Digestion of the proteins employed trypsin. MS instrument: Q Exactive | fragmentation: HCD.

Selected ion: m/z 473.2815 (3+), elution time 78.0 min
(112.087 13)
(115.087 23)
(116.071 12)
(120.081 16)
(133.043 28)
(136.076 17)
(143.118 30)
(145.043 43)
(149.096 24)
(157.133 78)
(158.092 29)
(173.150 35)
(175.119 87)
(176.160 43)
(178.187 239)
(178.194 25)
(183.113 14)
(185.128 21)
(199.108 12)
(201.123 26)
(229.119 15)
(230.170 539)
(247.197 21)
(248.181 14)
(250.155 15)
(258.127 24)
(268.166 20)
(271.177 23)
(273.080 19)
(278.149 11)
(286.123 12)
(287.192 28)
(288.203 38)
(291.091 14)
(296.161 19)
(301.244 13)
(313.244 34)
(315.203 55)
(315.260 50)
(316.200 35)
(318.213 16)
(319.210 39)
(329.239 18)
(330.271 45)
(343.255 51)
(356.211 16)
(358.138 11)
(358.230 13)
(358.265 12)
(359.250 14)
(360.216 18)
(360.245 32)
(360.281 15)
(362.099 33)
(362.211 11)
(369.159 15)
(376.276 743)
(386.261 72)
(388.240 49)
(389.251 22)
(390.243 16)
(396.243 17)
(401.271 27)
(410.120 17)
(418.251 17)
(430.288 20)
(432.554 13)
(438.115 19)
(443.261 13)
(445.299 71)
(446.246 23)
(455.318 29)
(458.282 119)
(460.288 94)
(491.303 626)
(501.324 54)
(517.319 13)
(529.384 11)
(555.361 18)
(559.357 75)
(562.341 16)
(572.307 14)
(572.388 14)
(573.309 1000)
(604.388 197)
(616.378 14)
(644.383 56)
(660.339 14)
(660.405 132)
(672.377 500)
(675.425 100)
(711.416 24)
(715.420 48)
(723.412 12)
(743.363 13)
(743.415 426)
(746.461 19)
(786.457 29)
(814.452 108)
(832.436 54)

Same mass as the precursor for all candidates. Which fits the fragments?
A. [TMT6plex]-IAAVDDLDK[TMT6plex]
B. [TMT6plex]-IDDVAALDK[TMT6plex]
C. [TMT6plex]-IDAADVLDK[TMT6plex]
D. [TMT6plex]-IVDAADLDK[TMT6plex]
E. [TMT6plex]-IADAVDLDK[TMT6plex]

It's B: [TMT6plex]-IDDVAALDK[TMT6plex].

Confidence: confident, 99%
Peak assignments: 573.309 = b3, 376.276 = y1, 491.303 = y2, 230.170 = intact tag, 672.377 = b4, 743.415 = b5, 604.388 = y3, 458.282 = b2, 814.452 = b6, 675.425 = y4, 157.133 = int AL-CO, 644.383 = a4, 343.255 = b1, 315.260 = a1, 715.420 = a5, 786.457 = a6, 201.123 = int LD-CO, 185.128 = int AL, 430.288 = a2, 746.461 = y5, 229.119 = int LD, 359.250 = y1-NH3, 358.265 = y1-H2O